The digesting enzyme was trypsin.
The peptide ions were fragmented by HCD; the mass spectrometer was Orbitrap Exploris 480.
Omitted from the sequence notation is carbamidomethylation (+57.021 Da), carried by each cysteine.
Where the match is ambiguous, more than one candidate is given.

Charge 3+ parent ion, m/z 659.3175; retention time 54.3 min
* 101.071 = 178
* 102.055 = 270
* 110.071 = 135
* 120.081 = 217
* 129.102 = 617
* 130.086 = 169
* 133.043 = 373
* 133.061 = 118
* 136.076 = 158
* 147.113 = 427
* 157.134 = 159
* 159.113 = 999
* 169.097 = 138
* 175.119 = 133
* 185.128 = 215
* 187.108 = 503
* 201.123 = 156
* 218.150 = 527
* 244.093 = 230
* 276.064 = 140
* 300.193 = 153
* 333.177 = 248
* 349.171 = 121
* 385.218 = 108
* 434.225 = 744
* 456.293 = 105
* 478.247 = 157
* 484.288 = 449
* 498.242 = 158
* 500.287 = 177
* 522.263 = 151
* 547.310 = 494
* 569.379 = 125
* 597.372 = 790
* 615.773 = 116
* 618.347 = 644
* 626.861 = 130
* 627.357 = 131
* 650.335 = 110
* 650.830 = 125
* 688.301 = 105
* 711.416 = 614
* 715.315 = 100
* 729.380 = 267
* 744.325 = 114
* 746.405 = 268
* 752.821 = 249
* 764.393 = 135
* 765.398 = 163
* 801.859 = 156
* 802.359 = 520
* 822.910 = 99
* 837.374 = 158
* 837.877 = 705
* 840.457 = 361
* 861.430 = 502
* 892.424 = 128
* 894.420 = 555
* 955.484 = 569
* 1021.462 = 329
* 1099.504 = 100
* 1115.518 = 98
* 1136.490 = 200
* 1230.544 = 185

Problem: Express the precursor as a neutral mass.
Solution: 1974.931 Da = 3 × (m/z − 1.00728).

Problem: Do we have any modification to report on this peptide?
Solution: Modifications to report: none.

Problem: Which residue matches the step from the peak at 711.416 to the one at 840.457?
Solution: Delta = 129.041; match: glutamate (E) (residue mass 129.043).

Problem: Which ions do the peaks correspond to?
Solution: b5 (597.372), y4 (434.225), y6 (618.347), y1-H2O (129.102), b6 (711.416), b8 (955.484), y2 (218.150), y8 (861.430), y5 (547.310), b4 (484.288), y1 (147.113), imm(C(cam)) (133.043), b7 (840.457), y9 (1021.462), imm(E) (102.055), y7 (746.405), y7-NH3 (729.380), y3 (333.177), int NE (244.093), int AI (185.128), y10 (1136.490), b10 (1230.544), imm(Q) (101.071), y1-NH3 (130.086), int AI-CO (157.134), b8++ (478.247), y2-NH3 (201.123), int DC (276.064), a5 (569.379), b10++ (615.773), b3 (385.218), a4 (456.293), b9 (1115.518)

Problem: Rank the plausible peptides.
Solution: IRDVLNEDCDQAITDAK - 0.99

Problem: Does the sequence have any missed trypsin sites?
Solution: 1; cleavage was missed after R2.